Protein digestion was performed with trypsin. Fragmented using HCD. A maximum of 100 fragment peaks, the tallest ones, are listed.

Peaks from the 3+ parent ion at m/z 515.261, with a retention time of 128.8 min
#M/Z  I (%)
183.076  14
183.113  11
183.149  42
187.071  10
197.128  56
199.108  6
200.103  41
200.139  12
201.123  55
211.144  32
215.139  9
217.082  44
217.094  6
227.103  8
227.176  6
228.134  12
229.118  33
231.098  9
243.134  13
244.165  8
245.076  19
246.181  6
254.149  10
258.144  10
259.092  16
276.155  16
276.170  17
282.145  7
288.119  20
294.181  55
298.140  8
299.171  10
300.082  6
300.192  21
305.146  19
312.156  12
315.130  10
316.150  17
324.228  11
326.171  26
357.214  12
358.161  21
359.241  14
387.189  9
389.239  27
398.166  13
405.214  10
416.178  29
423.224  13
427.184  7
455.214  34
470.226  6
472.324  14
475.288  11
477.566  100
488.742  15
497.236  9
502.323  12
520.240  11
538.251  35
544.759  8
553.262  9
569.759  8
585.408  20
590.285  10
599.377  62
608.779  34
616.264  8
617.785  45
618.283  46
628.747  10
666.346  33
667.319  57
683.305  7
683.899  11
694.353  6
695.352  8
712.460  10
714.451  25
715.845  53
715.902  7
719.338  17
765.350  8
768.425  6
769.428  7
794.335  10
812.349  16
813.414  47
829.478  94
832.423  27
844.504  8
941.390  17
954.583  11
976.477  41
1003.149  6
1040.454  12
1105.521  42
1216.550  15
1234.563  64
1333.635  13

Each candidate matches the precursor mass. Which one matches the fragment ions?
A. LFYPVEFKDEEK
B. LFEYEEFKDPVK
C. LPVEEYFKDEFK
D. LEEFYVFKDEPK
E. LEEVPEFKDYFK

Option C, LPVEEYFKDEFK. Matched b and y fragment ions: 2 for A, 3 for B, 15 for C, 3 for D and 5 for E.

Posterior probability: 0.99
Annotated peaks: a2 = 183.149; b2 = 211.144; y2-H2O = 276.170; y2 = 294.181; int. PVE = 326.171; int. VEE = 358.161; y3-H2O = 405.214; y3 = 423.224; int. PVEE = 455.214; y11+++ = 477.566; y7++ = 488.742; y4-H2O = 520.240; y4 = 538.251; y8++ = 553.262; y9-H2O++ = 608.779; y9++ = 617.785; y9++ M+1 = 618.283; y5 = 666.346; y10++ = 667.319; y11++ = 715.845; int. PVEEYF = 765.350; y6 = 813.414; y7 = 976.477; y8 = 1105.521; y9-H2O = 1216.550; y9 = 1234.563; y10 = 1333.635